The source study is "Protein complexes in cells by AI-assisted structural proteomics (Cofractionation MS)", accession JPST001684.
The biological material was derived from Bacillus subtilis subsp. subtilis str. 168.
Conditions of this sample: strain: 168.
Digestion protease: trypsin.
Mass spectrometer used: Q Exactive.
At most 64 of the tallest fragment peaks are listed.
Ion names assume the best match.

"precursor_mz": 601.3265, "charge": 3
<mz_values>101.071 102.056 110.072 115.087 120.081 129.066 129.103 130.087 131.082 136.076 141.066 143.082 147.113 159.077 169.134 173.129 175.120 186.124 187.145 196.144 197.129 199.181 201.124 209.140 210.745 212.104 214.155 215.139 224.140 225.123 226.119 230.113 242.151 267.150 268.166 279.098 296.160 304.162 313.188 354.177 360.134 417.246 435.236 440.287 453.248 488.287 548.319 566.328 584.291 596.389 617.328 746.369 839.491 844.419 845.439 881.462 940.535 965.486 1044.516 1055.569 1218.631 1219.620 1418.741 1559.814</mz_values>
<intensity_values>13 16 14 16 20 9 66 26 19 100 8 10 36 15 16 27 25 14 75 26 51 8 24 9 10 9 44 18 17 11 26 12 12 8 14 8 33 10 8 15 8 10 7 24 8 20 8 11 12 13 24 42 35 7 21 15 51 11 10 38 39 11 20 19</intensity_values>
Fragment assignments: 147.11 = y1 +K, 440.29 = y4 +PPV, 596.39 = y5 +R, 839.49 = y7 +GW, 940.54 = y8 +T, 1055.57 = y9 +D, 1218.63 = y10 +Y, 1418.74 = y12 +SL, 242.15 = b2 +QL, 313.19 = b3 +A, 129.10 = y1-H2O, 130.09 = y1-NH3, 224.14 = b2-H2O, 225.12 = b2-NH3, 296.16 = b3-NH3, 453.25 = b5-H2O, 566.33 = b6-H2O, 844.42 = b8-H2O, 101.07 = a1, 214.16 = a2, 115.09 = internal AA-CO, 131.08 = internal AS-CO, 141.07 = internal AS-H2O, 143.08 = internal AA, 159.08 = internal AS, 169.13 = internal PV-CO, 173.13 = internal SL-CO, 197.13 = internal PV, 201.12 = internal SL, 212.10 = internal AAS-H2O, 230.11 = internal AAS, 279.10 = internal YD, 136.08 = imm Y
Proposed sequence: QLAASLYDTGWRPPVK
Estimated confidence: very strong
Not ruled out: nothing close
Mods: none
Molecular formula: C83H128N22O23
Precursor error: +3.0 ppm
Matched intensity: 61%
Bonds covered: 10 of 15
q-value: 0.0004
Taxon: Bacillus subtilis
Order taken from the database: Q1-L2, S5-L6, G10-W11, P13-V15